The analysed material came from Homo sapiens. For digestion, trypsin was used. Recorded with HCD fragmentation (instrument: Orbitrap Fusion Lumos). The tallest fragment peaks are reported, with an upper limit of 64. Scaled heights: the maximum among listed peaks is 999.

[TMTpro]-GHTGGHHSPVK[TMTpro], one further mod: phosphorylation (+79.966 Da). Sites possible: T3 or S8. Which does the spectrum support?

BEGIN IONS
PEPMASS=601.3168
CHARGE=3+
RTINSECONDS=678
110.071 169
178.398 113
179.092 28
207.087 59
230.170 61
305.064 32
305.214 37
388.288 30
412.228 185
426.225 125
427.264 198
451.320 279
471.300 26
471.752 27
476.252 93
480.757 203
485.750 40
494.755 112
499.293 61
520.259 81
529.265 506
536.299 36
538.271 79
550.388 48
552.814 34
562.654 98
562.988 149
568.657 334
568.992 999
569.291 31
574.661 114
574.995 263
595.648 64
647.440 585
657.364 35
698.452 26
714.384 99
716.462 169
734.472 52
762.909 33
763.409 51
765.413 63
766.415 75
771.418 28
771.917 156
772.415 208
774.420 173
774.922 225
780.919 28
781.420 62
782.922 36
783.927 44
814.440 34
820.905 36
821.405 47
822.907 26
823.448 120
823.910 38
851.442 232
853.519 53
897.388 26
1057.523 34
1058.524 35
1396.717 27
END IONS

Evidence: b6(2+) at 426.225, b7(2+) at 494.755 and b6 at 851.442. Fits S8. Does not fit T3. The site is S8, and the peptide is written [TMTpro]-GHTGGHHS[Phospho]PVK[TMTpro].

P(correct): 99%
Annotation:
110.07 immonium H
305.06 HS[Phospho] internal
305.21 intact tag
426.23 b6(2+)
427.26 y5-98(2+)
451.32 y1
471.30 a2
476.25 y5(2+)
485.75 b7-18(2+)
494.76 b7(2+)
499.29 b2
529.27 b8-98(2+)
550.39 y2
552.81 y8-98(2+)
568.66 prec-98(3+)
647.44 y3
657.36 b4
714.38 b5
716.46 y4-98
814.44 y4
823.45 a6
851.44 b6
853.52 y5-98
1057.52 b8-98
1058.52 b8-98 M+1